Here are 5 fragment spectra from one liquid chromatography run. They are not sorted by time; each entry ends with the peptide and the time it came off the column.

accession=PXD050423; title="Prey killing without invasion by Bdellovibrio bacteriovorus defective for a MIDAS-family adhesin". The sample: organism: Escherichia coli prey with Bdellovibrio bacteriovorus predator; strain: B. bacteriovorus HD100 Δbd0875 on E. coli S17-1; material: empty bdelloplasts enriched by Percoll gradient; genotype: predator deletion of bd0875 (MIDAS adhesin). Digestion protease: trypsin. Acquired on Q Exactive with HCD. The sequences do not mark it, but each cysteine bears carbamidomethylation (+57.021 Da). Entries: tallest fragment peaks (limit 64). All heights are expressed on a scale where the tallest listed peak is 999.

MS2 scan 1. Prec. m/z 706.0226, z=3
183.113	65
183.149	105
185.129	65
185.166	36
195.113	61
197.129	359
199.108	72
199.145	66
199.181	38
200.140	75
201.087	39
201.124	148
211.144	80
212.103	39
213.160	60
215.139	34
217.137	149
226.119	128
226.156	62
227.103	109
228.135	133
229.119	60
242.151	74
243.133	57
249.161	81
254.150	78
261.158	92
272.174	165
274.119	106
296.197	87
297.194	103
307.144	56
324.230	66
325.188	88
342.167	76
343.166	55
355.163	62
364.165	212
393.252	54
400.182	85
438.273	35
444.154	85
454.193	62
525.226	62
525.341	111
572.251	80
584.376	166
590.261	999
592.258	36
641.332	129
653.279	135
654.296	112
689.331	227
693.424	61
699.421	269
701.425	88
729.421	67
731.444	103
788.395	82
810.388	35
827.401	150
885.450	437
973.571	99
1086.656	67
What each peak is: 307.144 [y2 +CK], 364.165 [y3 +G], 590.261 [y5 +PE], 689.331 [y6 +V], 788.395 [y7 +V], 885.450 [y8 +P], 228.135 [b2 +VQ], 400.182 [b4 +GD], 641.332 [b7 +VAA], 827.401 [b8 +W], 572.251 [y5-H2O], 810.388 [b8-NH3], 200.140 [a2], 242.151 [internal-VAA], 296.197 [internal-PVV], 393.252 [internal-PVVP], 444.154 [internal-PEGC]
Proposed sequence: VQGDVAAWFGSLPVVPEGCK
Estimated probability: 99%
Other candidates: none
Eluted at 101.5 min

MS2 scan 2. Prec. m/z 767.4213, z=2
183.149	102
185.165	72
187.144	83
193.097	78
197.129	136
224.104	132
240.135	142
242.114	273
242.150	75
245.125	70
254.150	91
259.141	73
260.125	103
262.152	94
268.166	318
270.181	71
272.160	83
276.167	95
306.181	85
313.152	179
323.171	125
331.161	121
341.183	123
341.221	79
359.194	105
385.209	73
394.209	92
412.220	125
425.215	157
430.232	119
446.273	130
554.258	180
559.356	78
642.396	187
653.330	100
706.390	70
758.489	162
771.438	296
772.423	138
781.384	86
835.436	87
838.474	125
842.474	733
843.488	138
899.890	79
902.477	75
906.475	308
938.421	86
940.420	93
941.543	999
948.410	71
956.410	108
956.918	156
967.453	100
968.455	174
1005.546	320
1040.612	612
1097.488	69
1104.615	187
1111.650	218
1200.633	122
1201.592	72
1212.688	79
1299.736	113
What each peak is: 276.167 [y2 +TR], 446.273 [y4 +GL], 559.356 [y5 +L], 706.390 [y6 +M(ox)], 835.436 [y7 +E], 906.475 [y8 +A], 1005.546 [y9 +V], 1104.615 [y10 +V], 359.194 [b4], 430.232 [b5 +A], 259.141 [y2-NH3], 642.396 [y6-CH4SO], 771.438 [y7-CH4SO], 842.474 [y8-CH4SO], 941.543 [y9-CH4SO], 1040.612 [y10-CH4SO], 1111.650 [y11-CH4SO], 1299.736 [y13-CH4SO], 240.135 [b3-H2O], 341.183 [b4-H2O], 412.220 [b5-H2O]
Proposed sequence: VASTAVVAEM(ox)LGLTR
Estimated probability: 99%
Other candidates: none
Eluted at 54.9 min

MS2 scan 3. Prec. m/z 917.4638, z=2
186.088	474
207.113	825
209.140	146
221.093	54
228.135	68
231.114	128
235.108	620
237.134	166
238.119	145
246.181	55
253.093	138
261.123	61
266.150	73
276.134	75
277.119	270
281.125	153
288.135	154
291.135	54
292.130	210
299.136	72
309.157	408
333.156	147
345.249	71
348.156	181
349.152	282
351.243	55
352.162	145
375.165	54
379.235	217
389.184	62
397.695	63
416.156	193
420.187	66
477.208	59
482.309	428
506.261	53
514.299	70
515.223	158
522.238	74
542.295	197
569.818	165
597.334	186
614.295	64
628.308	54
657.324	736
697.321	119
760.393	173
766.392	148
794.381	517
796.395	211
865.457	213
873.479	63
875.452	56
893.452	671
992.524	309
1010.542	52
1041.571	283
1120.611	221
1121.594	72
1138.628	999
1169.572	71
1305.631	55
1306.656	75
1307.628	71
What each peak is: 246.181 [y2 +VK], 345.249 [y3 +V], 482.309 [y4 +H], 597.334 [y5 +D], 760.393 [y6 +Y], 873.479 [y7 +L], 1041.571 [y9 +PA], 1138.628 [y10 +P], 569.818 [y10^2], 235.108 [b2 +AY], 292.130 [b3 +G], 420.187 [b4 +Q], 1120.611 [y10-H2O], 1121.594 [y10-NH3], 207.113 [a2], 266.150 [internal-PPA], 333.156 [internal-GQF], 349.152 [internal-YGQ], 352.162 [internal-DHV], 379.235 [internal-PPAL], 416.156 [internal-YDH], 515.223 [internal-YDHV], 542.295 [internal-PPALY], 657.324 [internal-PPALYD]
Proposed sequence: AYGQFEPPALYDHVVK
Estimated probability: 99%
Other candidates: none
Eluted at 45.3 min

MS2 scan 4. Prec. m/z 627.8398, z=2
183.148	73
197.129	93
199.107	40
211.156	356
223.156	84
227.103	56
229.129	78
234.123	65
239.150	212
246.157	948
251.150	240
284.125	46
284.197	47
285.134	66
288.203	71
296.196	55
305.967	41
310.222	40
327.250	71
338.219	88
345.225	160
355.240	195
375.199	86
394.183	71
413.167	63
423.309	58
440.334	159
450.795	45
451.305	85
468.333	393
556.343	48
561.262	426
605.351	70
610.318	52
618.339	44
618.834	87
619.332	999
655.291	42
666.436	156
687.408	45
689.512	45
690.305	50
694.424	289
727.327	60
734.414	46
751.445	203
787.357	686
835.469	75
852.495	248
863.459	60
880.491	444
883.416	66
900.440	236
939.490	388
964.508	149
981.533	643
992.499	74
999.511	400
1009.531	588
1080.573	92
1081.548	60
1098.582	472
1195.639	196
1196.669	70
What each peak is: 246.157 [y2 +AR], 375.199 [y3 +E], 561.262 [y5 +GE], 690.305 [y6 +E], 787.357 [y7 +P], 394.183 [y7^2], 900.440 [y8 +L], 999.511 [y9 +V], 1098.582 [y10 +V], 468.333 [b4], 694.424 [b6 +PE], 751.445 [b7 +G], 880.491 [b8 +E], 1009.531 [b9 +E], 1080.573 [b10 +A], 229.129 [y2-NH3], 883.416 [y8-NH3], 1081.548 [y10-NH3], 239.150 [b2-NH3], 338.219 [b3-NH3], 451.305 [b4-NH3], 734.414 [b7-NH3], 863.459 [b8-NH3], 992.499 [b9-NH3], 327.250 [a3], 440.334 [a4], 852.495 [a8], 981.533 [a9], 618.834 [p-H2O^2], 619.332 [p-NH3^2], 199.107 [internal-PE-CO], 227.103 [internal-PE], 284.125 [internal-PEG], 413.167 [internal-PEGE]
Proposed sequence: RVVLPEGEEAR
Estimated probability: 90%
Other candidates: none
Eluted at 21.3 min

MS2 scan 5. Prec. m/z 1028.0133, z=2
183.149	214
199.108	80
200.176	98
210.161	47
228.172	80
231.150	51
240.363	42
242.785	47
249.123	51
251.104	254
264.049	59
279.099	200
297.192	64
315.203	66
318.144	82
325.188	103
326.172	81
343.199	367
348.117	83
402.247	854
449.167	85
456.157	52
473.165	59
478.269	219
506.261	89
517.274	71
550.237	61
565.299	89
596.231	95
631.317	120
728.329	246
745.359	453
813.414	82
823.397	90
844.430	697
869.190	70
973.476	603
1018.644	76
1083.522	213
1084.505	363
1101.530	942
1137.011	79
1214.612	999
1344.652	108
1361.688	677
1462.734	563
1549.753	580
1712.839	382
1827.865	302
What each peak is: 402.247 [y3 +QVR], 517.274 [y4 +D], 631.317 [y5 +N], 745.359 [y6 +N], 844.430 [y7 +V], 973.476 [y8 +E], 1101.530 [y9 +Q], 1214.612 [y10 +L], 1361.688 [y11 +F], 1462.734 [y12 +T], 1549.753 [y13 +S], 1712.839 [y14 +Y], 1827.865 [y15 +D], 228.172 [b2 +KV], 343.199 [b3 +D], 506.261 [b4 +Y], 728.329 [y6-NH3], 1083.522 [y9-H2O], 1084.505 [y9-NH3], 1344.652 [y11-NH3], 210.161 [b2-H2O], 325.188 [b3-H2O], 326.172 [b3-NH3], 823.397 [b7-H2O], 200.176 [a2], 315.203 [a3], 478.269 [a4], 249.123 [internal-TF], 251.104 [internal-YS], 279.099 [internal-DY]
Proposed sequence: KVDYSTFLQEVNNDQVR
Estimated probability: 99%
Other candidates: none
Eluted at 55.0 min